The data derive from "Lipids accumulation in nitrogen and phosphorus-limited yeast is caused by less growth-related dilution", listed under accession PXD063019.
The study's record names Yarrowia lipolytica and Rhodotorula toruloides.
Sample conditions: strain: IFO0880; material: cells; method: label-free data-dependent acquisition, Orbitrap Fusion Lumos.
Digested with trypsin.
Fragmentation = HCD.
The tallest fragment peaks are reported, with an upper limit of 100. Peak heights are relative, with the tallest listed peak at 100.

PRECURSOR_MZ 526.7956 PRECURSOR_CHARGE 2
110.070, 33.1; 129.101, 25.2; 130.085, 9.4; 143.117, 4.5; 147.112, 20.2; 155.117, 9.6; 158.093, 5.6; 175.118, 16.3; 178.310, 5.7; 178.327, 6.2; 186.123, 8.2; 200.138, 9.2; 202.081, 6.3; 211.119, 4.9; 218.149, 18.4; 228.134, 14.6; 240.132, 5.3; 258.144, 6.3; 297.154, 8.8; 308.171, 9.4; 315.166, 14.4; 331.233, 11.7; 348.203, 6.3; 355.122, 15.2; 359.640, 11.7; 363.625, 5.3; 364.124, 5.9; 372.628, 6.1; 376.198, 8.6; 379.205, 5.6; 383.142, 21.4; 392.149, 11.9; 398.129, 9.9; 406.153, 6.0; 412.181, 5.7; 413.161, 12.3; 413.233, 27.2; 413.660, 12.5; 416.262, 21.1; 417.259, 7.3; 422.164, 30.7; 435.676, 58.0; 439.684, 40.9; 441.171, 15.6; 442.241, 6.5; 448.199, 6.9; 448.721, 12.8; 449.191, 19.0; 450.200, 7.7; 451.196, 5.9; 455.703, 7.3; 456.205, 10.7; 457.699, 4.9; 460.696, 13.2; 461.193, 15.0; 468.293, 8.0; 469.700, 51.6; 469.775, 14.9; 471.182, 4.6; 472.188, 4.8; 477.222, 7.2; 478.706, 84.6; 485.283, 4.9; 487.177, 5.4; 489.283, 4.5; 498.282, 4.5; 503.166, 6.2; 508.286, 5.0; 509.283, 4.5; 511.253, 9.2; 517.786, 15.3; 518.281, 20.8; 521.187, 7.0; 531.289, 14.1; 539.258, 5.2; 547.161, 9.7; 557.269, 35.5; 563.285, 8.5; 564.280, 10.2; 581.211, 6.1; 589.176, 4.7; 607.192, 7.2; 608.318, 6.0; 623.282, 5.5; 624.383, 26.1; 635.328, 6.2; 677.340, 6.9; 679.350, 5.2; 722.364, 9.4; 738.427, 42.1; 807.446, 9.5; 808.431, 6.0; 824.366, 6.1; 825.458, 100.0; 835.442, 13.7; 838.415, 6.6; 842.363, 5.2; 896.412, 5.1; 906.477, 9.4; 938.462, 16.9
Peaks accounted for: y8 (825.458), y7 (738.427), imm H (110.070), y8++ (413.233), y6 (624.383), y1-H2O (129.101), precursor-NH3++ (518.281), y1 (147.112), y2 (218.149), precursor-H2O++ (517.786), y9++ (469.775), b3 (228.134), b4 (315.166), b9 (835.442), y3 (331.233), y8-H2O (807.446), b8 (722.364), y1-NH3 (130.085), b10 (906.477), int. GHI (308.171), b6-NH3 (511.253), a3 (200.138), b4-H2O (297.154), y4 (468.293), int. GIS (258.144), y8-NH3 (808.431), b5-NH3 (412.181), int. GIS-H2O (240.132), y5-NH3 (508.286), y10-H2O++ (489.283), y10++ (498.282)
Best candidate: GGISNVGHIAK
How sure: 99%
Elemental formula: C45H77N15O14
Theoretical neutral mass: 1051.5774 Da
Share of listed intensity explained: 38%
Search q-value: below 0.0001
Neutral mass: 1051.577 Da
Stretches of unproven order: V6-G7